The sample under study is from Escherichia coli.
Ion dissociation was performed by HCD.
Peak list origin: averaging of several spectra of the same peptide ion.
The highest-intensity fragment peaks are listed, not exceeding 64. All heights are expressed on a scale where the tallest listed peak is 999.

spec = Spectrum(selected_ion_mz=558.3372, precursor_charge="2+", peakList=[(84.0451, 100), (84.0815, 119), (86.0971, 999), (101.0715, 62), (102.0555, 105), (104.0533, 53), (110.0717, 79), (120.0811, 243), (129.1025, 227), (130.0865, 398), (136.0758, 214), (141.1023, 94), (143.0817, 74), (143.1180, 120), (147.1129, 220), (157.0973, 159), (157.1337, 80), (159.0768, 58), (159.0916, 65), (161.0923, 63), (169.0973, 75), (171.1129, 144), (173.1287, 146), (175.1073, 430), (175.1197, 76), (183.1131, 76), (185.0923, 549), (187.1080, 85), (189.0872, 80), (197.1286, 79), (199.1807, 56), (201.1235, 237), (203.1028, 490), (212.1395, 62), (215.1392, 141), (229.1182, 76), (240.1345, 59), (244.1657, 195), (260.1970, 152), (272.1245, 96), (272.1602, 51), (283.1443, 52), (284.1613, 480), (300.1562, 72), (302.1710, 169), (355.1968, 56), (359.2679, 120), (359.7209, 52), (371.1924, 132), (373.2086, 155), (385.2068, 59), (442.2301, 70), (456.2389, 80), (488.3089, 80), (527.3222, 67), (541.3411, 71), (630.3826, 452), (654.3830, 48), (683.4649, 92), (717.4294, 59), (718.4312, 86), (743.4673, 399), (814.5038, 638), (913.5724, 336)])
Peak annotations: {"147.1129": "y1 +K", "260.1970": "y2 +L", "359.2679": "y3 +V", "488.3089": "y4 +E", "630.3826": "y6 +AA", "743.4673": "y7 +I", "814.5038": "y8 +A", "913.5724": "y9 +V", "203.1028": "b2 +TT", "302.1710": "b3 +V", "373.2086": "b4 +A", "129.1025": "y1-H2O", "130.0865": "y1-NH3", "185.0923": "b2-H2O", "284.1613": "b3-H2O", "355.1968": "b4-H2O", "175.1073": "a2", "143.0817": "internal-AA", "143.1180": "internal-VA-CO", "171.1129": "internal-VA", "173.1287": "internal-TV-CO", "183.1131": "internal-TV-H2O", "201.1235": "internal-TV", "229.1182": "internal-EV", "272.1245": "internal-AAE", "272.1602": "internal-TVA", "300.1562": "internal-AEV", "371.1924": "internal-AAEV", "385.2068": "internal-IAAE", "84.0451": "E-H2O immonium", "84.0815": "K-NH3 immonium", "86.0971": "L/I immonium", "102.0555": "E immonium"}
Matches:
#1 TTVAIAAEVLK, 0.99
Backbone bonds with an ion: 8 of 10
Source protein: Malate dehydrogenase (mdh, P61889)